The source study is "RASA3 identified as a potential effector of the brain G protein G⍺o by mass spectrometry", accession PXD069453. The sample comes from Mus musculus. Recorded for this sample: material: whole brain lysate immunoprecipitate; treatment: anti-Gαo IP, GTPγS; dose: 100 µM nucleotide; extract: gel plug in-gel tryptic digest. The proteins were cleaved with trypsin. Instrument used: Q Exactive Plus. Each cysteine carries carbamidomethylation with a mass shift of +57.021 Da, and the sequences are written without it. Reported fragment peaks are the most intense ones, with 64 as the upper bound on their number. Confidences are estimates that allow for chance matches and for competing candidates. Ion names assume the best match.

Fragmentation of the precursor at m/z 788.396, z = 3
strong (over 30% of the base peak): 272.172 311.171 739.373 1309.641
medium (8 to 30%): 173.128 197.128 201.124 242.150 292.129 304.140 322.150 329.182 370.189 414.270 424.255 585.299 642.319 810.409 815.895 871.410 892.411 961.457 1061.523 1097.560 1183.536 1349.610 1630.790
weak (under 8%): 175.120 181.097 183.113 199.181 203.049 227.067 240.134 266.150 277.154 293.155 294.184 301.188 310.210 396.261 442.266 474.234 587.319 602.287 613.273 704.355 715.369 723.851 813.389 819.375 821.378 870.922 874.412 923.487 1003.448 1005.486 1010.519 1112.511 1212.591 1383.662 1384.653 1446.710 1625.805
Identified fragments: 175.120 y(1), 272.172 y(2), 585.299 y(5), 293.155 y(5)^2, 642.319 y(6), 739.373 y(7), 370.189 y(7)^2, 810.409 y(8), 923.487 y(9), 1010.519 y(10), 1097.560 y(11), 1212.591 y(12), 1309.641 y(13), 1446.710 y(14), 723.851 y(14)^2, 1630.790 y(16), 815.895 y(16)^2, 961.457 y(18)^2, 1061.523 y(20)^2, 242.150 b(3), 329.182 b(4), 442.266 b(5), 870.922 y(17)-H2O^2, 871.410 y(17)-NH3^2, 311.171 b(4)-H2O, 424.255 b(5)-H2O, 587.319 b(6)-H2O, 715.369 b(7)-H2O, 301.188 a(4), 414.270 a(5), 173.128 int(LS-CO), 183.113 int(LS-H2O), 201.124 int(LS), 277.154 int(LY), 292.129 int(YQ), 304.140 int(PSH-H2O), 322.150 int(PSH)
First choice: GALSLYQPSHPDSSLAPGPSEPR
Confidence in the match: good, 90%
PTMs: none
Molecular formula: C103H159N29O35
Monoisotopic mass: 2362.1553 Da
Protein match: Myosin phosphatase Rho-interacting protein (Mprip, Q5SWZ5)